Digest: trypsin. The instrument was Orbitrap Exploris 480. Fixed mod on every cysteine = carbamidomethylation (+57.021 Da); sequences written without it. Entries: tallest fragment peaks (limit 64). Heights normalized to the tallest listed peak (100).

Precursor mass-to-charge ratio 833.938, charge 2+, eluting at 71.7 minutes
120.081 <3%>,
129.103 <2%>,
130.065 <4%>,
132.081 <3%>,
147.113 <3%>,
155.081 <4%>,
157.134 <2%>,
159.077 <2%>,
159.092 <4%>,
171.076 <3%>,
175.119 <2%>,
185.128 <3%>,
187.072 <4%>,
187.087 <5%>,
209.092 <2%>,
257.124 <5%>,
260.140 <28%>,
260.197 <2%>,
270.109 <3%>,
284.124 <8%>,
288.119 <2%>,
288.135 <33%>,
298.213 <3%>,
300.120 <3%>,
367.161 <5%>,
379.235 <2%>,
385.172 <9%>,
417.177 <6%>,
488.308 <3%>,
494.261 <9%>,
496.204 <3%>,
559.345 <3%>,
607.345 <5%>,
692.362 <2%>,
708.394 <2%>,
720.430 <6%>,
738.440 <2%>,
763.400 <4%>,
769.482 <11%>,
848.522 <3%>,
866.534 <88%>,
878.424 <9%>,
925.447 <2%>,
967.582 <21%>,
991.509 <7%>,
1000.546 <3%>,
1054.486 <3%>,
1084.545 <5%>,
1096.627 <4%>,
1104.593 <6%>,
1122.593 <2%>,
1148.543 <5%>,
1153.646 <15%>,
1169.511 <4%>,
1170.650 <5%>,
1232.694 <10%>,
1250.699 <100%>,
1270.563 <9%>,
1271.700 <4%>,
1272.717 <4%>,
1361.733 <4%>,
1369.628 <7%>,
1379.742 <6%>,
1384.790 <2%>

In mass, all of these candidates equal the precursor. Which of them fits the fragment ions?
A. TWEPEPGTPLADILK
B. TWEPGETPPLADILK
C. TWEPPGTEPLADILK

Choice B, TWEPGETPPLADILK. The b and y ion matches total 10 for A, 13 for B and 10 for C.

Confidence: secure
Fragment matches:
129.103 y(1)-H2O
147.113 y(1)
155.081 internal-PG
159.077 internal-GE-CO
159.092 immonium W
187.072 internal-GE
260.140 a(2)
260.197 y(2)
270.109 internal-GET-H2O
284.124 internal-EPG
288.119 internal-GET
288.135 b(2)
379.235 internal-PPLA
385.172 internal-PGET
417.177 b(3)
488.308 y(4)
494.261 internal-PPLAD
559.345 y(5)
607.345 internal-PPLADI
769.482 y(7)
848.522 y(8)-H2O
866.534 y(8)
967.582 y(9)
1096.627 y(10)
1153.646 y(11)
1232.694 y(12)-H2O
1250.699 y(12)
1361.733 y(13)-H2O
1379.742 y(13)
Probably co-isolated: ALIVTDEFMETIER (2+), giving y(1) 175.119, b(2) 185.128, b(3) 298.213, y(7) 925.447, y(8) 1054.486, y(9) 1169.511, y(10) 1270.563, y(11) 1369.628